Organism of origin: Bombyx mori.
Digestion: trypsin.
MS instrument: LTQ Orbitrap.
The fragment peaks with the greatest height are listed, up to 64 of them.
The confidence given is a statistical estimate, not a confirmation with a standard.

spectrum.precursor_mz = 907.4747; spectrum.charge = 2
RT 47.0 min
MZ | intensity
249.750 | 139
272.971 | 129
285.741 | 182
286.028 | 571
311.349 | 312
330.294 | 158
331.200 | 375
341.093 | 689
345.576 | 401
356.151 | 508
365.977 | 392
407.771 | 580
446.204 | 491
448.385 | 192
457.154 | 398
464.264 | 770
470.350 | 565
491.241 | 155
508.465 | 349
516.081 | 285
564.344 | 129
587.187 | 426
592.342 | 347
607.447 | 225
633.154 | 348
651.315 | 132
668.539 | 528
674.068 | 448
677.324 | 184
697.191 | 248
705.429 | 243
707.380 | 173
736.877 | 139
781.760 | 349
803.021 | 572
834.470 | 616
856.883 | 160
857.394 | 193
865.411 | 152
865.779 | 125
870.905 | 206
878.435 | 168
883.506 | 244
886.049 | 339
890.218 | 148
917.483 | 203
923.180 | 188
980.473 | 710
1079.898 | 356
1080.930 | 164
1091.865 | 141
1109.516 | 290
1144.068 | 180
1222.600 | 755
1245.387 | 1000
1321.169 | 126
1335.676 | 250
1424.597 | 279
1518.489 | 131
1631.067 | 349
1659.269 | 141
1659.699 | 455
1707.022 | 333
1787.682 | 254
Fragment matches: 592.342 b5; 705.429 b6; 736.877 y12^2; 834.470 b7; 865.411 y7-18; 980.473 y8; 1109.516 y9; 1222.600 y10; 1335.676 y11
Top hit: LLDHILQ[Deamidated]PTMFEDIK
Posterior probability: 0.80
Other possibilities: nothing close
Precursor neutral mass: 1812.935 Da